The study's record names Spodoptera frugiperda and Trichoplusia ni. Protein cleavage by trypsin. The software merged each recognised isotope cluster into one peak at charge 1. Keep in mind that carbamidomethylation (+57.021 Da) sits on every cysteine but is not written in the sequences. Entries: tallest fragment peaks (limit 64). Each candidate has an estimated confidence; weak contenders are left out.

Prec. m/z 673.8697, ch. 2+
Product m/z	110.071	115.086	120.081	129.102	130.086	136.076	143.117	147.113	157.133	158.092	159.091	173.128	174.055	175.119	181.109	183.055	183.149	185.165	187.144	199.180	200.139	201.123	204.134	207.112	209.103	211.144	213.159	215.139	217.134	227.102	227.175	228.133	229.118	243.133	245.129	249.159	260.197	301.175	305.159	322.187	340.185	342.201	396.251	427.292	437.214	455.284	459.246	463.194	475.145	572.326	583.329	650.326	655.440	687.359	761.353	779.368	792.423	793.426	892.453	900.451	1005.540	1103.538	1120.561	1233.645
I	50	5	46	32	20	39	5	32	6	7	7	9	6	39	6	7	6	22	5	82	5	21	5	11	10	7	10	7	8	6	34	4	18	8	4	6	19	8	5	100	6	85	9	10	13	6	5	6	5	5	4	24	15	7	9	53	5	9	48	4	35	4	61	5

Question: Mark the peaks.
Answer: y1 +R 175.119 | y2 +F 322.187 | y3 +D 437.214 | y5 +NV 650.326 | y6 +E 779.368 | y7 +I 892.453 | y8 +L 1005.540 | y9 +D 1120.561 | y10 +L 1233.645 | b2 +LL 227.175 | b3 +D 342.201 | b4 +L 455.284 | y1-NH3 158.092 | y2-NH3 305.159 | y6-H2O 761.353 | y9-NH3 1103.538 | a2 199.180 | a4 427.292 | internal LD-CO 201.123 | internal IE-CO 215.139 | internal LD 229.118 | internal IE 243.133 | immonium F 120.081

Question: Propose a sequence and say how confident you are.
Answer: LLDLIENVDFR [0.99]

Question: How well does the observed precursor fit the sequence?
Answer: The expected m/z is 673.8694, making the error +0.5 ppm.

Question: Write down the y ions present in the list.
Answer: y1, y2, y3, y5, y6, y7, y8, y9 and y10.